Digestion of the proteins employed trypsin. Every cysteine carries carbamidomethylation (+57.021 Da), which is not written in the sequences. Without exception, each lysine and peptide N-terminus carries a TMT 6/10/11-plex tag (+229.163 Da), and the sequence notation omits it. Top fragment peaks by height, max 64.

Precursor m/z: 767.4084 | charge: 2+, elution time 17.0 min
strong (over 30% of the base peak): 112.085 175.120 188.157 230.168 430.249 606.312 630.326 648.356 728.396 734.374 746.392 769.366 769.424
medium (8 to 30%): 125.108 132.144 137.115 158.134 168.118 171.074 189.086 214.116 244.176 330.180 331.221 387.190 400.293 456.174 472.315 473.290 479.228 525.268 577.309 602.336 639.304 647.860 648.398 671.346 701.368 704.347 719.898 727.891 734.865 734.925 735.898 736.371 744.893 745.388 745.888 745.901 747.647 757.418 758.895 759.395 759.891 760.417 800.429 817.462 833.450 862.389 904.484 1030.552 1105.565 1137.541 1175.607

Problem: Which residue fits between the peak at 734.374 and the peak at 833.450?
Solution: The gap amounts to 99.076; the matching residue is valine (V) at residue mass 99.068.

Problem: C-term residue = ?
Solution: R, that is, arginine.

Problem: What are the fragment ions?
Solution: 175.12: y1; 606.31: y6; 734.37: y7; 833.45: y8; 904.48: y9; 1175.61: y12; 430.25: b2; 630.33: b4; 701.37: b5; 800.43: b6; 330.18: y3-NH3; 331.22: a1; 473.29: a3; 602.34: a4; 758.90: precursor-NH3^2; 230.17: whole tag; 759.40: precursor-NH3^2 M+1; 759.89: precursor-NH3^2 M+2

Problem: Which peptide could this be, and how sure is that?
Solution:
* EAAEAVQTASTAR [99%]

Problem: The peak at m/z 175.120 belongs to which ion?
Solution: The peak at m/z 175.120 is y1: the last residue (R), charge 1+.

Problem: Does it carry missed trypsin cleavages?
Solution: No.

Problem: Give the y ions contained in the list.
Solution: y1, y6, y7, y8, y9 and y12.

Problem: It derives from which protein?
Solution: Uncharacterized protein (HaLaN_16279, A0A699ZKL3, Haematococcus lacustris), residues 164 to 176.